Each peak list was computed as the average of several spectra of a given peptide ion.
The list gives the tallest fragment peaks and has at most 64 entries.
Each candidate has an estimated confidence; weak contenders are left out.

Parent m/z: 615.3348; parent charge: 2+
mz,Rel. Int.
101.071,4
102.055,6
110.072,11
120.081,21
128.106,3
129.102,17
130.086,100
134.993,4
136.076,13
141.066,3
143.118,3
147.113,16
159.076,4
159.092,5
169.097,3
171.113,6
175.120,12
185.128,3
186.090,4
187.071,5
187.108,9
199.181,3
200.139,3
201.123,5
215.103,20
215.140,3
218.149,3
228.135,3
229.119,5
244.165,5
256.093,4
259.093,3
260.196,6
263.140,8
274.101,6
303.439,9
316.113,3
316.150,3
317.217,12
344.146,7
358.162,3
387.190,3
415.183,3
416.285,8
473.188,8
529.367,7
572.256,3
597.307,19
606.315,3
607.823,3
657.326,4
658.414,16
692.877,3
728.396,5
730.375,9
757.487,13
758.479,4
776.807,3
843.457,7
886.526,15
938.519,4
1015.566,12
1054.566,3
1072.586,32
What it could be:
1. [Carboxymethyl]-VGEEVEIVGIK: 99%
Modifications: carboxymethylation on the N-terminus; Calculated mass: 1228.6551 Da; Order taken from the database: none
Peak identities: immonium E (102.055), y1-H2O (129.102), a1 (130.086), internal-GI-CO (143.118), y1 (147.113), internal-GE-CO (159.076), internal-GI (171.113), internal-GE (187.071), a2 (187.108), internal-EV-CO (201.123), b2 (215.103), internal-EV (229.119), internal-EE (259.093), y2 (260.196), internal-GEE (316.113), a3 (316.150), y3 (317.217), b3 (344.146), internal-EEV (358.162), internal-GEEV (415.183), y4 (416.285), b4 (473.188), y5 (529.367), b5 (572.256), y6 (658.414), y7 (757.487), y7 M+1 (758.479), y8 (886.526), y9 (1015.566), y10 (1072.586)

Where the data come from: This sample is of Escherichia coli origin. Ion dissociation was performed by HCD.